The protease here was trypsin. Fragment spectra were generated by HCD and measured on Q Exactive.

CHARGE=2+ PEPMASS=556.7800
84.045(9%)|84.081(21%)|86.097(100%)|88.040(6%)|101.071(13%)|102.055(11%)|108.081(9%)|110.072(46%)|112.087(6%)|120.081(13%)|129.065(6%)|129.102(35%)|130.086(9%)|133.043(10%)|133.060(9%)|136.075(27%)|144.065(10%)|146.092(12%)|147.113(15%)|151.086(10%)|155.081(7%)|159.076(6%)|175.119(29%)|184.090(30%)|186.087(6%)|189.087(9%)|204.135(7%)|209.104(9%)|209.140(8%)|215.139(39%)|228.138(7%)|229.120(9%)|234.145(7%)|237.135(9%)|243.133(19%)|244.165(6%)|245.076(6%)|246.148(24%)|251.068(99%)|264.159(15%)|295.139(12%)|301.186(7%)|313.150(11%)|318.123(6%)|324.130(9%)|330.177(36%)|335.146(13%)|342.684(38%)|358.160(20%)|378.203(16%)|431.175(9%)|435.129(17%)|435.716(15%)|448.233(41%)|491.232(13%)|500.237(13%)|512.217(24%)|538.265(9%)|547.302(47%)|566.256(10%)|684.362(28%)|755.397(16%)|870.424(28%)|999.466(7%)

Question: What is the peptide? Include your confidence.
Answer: LEDAHVIC[Carbamidomethyl]R [almost certain]

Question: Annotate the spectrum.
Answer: 175.119 [y1], 335.146 [y2], 448.233 [y3], 547.302 [y4], 684.362 [y5], 342.684 [y5++], 755.397 [y6], 378.203 [y6++], 870.424 [y7], 435.716 [y7++], 999.466 [y8], 500.237 [y8++], 243.133 [b2], 358.160 [b3], 566.256 [b5], 318.123 [y2-NH3], 491.232 [y8-H2O++], 215.139 [a2], 538.265 [a5], 209.104 [internal-AH], 209.140 [internal-HV-CO], 237.135 [internal-HV], 245.076 [internal-ED], 324.130 [internal-DAH], 84.045 [imm. E-H2O], 86.097 [imm. L/I], 88.040 [imm. D], 102.055 [imm. E], 110.072 [imm. H], 112.087 [imm. R-NH3], 133.043 [imm. C(cam)]